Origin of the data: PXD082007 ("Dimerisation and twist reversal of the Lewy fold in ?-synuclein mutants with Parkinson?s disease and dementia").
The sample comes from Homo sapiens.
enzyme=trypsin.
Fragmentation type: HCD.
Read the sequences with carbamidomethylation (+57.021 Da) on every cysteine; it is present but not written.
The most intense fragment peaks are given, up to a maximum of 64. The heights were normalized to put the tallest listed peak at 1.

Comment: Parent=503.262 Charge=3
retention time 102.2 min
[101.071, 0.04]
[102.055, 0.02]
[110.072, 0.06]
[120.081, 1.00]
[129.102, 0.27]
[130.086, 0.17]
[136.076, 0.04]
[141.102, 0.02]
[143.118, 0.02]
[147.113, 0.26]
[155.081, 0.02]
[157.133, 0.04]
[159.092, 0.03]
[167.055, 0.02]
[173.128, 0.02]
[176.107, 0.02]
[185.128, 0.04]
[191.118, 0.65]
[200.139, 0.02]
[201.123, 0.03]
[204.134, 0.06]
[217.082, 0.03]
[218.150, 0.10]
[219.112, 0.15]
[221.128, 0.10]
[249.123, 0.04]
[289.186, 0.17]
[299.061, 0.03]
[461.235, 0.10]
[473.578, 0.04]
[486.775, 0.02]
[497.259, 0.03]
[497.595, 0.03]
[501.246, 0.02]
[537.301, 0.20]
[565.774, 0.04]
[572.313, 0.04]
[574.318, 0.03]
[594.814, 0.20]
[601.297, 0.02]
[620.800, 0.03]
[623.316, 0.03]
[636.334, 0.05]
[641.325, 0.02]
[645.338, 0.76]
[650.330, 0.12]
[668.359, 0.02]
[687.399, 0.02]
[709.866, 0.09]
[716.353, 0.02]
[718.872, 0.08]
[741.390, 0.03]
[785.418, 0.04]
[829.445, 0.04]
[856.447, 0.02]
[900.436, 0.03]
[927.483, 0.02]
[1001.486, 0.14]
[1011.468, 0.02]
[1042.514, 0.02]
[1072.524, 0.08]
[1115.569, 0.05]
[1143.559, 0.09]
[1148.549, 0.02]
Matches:
1. AFTDTERLIGDAAK 0.99
Modifications: none
Elemental formula: C65H106N18O23
Theoretical neutral mass: 1506.7678 Da
Share of listed intensity explained: 76%
Bonds covered: 11 of 13
Observed mass: 1506.764 Da
Stretches of unproven order: E6-R7, G10-D11
Annotation: 102.055 -> Imm-E; 120.081 -> Imm-F; 129.102 -> y1-H2O; 130.086 -> y1-NH3; 147.113 -> y1; 191.118 -> a2; 200.139 -> y2-H2O; 201.123 -> y2-NH3; 217.082 -> int TD; 218.150 -> y2; 219.112 -> b2; 221.128 -> int FT-CO; 249.123 -> int FT; 289.186 -> y3; 461.235 -> y5; 486.775 -> y9++; 497.259 -> prec-H2O+++; 497.595 -> prec-H2O+++ isotope; 537.301 -> y10++; 574.318 -> y6; 594.814 -> y11++; 601.297 -> b11-H2O++; 636.334 -> y12-H2O++; 645.338 -> y12++; 687.399 -> y7; 709.866 -> y13-H2O++; 718.872 -> y13++